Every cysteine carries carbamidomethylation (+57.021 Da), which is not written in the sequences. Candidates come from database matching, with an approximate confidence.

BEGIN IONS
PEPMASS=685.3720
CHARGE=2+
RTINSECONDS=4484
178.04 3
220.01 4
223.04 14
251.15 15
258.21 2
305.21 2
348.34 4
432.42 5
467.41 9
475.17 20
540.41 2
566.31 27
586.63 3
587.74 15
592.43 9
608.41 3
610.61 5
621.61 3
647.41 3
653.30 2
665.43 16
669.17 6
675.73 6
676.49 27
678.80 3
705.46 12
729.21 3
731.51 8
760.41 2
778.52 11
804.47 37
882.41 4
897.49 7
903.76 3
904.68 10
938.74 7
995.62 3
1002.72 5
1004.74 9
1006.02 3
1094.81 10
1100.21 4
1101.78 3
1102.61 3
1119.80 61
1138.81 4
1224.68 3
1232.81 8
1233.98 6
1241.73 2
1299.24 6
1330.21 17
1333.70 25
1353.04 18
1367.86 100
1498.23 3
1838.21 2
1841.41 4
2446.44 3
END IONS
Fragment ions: {"y10": 1119.80, "y7": 804.47, "p-H2O^2": 676.49, "b5": 566.31, "b6": 665.43, "b2": 251.15, "a2": 223.04, "y6": 705.46, "b7": 778.52, "b10": 1094.81, "b4": 467.41, "y5": 592.43, "y9": 1004.74, "y11": 1232.81, "b8": 938.74, "y11 M+1": 1233.98, "y4": 432.42, "b3-H2O": 348.34, "y8": 903.76, "y10-H2O": 1101.78, "b9": 995.62, "b6-H2O": 647.41, "y2-H2O": 258.21, "b7-H2O": 760.41}
Leading candidate: HIDTVVICGVEK - 99%
Elemental formula: C59H100N16O19S; Monoisotopic mass: 1368.7071 Da; Intensity explained: 49%; Backbone bonds with an ion: 10 of 11; Neutral mass: 1368.729 Da; Stretches of unproven order: E11-K12

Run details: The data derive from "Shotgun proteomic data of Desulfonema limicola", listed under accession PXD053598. The sample derives from Desulfonema limicola str. Jadebusen. Proteogenomic study of substrate-dependent catabolic and regulatory networks in the sulfate-reducing family Desulfobacteraceae. This dataset covers shotgun proteomes (soluble fraction) of Desulfonema limicola grown anaerobically with different organic substrates, here butyrate and a fatty acid mix, in biological replicates. Recorded for this sample: strain: Jadebusen; material: cells; extract: whole-cell urea/thiourea lysate, tryptic in-solution digest (shotgun). Peptides were generated by digestion with trypsin. The measurements were made on Bruker Daltonics amaZon series. Fragments were measured at unit resolution, so match them within 0.5 m/z.